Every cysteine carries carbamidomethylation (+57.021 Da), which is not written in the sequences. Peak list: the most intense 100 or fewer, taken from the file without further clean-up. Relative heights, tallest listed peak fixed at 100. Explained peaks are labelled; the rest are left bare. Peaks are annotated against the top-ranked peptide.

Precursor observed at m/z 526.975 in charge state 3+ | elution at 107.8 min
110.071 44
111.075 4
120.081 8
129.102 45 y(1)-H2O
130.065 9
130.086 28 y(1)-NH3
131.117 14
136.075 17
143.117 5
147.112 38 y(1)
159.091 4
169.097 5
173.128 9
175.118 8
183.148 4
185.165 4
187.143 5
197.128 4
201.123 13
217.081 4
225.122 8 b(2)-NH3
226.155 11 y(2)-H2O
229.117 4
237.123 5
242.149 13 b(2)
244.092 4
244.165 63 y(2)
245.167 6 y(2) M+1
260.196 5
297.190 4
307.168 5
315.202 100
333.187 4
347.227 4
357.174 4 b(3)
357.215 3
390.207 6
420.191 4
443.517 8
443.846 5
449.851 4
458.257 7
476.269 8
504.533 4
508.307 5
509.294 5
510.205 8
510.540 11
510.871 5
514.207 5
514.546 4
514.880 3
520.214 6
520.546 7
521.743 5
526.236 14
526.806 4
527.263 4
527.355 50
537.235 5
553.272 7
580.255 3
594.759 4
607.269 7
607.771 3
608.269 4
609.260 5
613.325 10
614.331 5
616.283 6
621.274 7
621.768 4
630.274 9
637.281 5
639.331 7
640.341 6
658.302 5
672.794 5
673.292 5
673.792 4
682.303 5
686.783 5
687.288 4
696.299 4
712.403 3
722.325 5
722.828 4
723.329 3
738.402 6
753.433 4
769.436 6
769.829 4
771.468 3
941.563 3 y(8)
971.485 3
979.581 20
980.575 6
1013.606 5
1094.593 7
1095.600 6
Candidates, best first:
#1 LQDPLAELVKIDPK (90%)
PTMs: none
Molecular formula: C72H123N17O22
Calculated mass: 1577.9029 Da
Cleavages seen: 5 of 13
Source protein: RNA helicase (BATR1942_21115, A0ABM5M4F1)
Residues: 445-458
Neutral mass: 1577.903 Da

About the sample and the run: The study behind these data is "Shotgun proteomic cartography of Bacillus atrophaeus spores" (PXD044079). Material from Bacillus atrophaeus ATCC 9372 was analysed. The sample: strain: ATCC 9372; material: spores; extract: SDS-PAGE single band, trypsin digest. Enzyme used for proteolysis: trypsin. The peptides were measured on Q Exactive HF.